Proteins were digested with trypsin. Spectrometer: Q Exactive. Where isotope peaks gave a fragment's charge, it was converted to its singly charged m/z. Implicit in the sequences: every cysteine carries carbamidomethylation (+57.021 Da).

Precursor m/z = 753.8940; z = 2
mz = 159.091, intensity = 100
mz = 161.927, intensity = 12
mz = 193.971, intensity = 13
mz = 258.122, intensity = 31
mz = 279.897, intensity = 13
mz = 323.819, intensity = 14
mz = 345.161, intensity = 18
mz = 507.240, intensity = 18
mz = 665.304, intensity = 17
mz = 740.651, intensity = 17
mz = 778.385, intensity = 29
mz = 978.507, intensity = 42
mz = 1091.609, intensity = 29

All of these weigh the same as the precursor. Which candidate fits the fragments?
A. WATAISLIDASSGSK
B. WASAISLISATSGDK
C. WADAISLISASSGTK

WASAISLISATSGDK, choice B.

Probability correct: 99%
Identified fragments:
  507.240 y5
  665.304 y7
  778.385 y8
  978.507 y10
  1091.609 y11
  258.122 b2
  345.161 b3
  159.091 immonium W